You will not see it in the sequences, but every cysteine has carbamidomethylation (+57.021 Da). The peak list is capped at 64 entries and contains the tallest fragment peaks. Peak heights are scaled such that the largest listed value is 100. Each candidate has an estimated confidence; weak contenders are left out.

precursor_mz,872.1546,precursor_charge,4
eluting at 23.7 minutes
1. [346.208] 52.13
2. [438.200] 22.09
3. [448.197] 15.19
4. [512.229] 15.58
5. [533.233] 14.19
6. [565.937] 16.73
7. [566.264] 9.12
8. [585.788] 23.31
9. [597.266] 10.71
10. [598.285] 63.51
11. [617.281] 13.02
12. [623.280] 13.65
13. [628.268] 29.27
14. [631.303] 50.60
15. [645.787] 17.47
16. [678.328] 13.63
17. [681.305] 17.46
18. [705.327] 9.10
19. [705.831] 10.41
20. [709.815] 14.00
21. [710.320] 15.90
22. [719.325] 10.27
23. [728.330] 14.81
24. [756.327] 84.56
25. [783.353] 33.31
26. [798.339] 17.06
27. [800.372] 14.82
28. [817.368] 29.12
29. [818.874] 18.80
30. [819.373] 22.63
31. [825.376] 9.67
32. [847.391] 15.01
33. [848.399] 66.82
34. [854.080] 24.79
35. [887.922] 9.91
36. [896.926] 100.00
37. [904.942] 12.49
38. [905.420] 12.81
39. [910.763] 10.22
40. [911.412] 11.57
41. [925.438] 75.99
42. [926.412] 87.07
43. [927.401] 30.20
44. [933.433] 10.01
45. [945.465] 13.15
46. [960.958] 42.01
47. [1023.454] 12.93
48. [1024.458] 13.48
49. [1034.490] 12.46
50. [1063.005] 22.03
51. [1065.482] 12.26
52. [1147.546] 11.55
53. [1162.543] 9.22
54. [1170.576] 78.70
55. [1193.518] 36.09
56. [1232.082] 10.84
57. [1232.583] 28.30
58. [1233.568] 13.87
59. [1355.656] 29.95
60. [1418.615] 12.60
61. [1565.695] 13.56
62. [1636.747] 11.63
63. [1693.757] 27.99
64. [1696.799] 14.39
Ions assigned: 346.208 y4, 631.303 y7 +P[+15.9949]GD, 817.368 y9 +GE, 945.465 y10 +K, 1170.576 y13 +PGA, 585.788 y13++, 1355.656 y15 +GQ, 678.328 y15++, 848.399 y19++, 565.937 y19+++, 896.926 y20++ +P, 598.285 y20+++, 925.438 y21++ +G, 960.958 y22++ +A, 1034.490 y23++ +F, 1063.005 y24++ +G, 1232.082 y28++, 854.080 y29+++ +P, 910.763 y31+++ +P[+15.9949]G, 756.327 b8, 1023.454 b11 +P[+15.9949]GP, 512.229 b11++, 1193.518 b13 +P[+15.9949]G, 597.266 b13++, 645.787 b14++ +P, 681.305 b15++ +A, 1418.615 b16 +G, 709.815 b16++, 1565.695 b17 +F, 783.353 b17++, 1636.747 b18 +A, 818.874 b18++, 1693.757 b19 +G, 847.391 b19++, 887.922 y20-H2O++, 728.330 a8, 1162.543 parent+++, 438.200 int. P[+15.9949]GPP[+15.9949]G, 628.268 int. P[+15.9949]GDRGE, 710.320 b16++ iso1, 819.373 b18++ iso1, 1024.458 b11 iso1, 1232.583 y28++ iso1
Possible sequences:
#1 GAP[+15.9949]GDRGEP[+15.9949]GPP[+15.9949]GPAGFAGPPGADGQPGAKGEP[+15.9949]GDAGAK (confidence 0.35)
Observed mass: 3484.589 Da

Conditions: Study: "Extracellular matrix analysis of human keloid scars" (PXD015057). The sample analysed here came from Homo sapiens. Digest: trypsin. The experiment used Q Exactive as its mass spectrometer.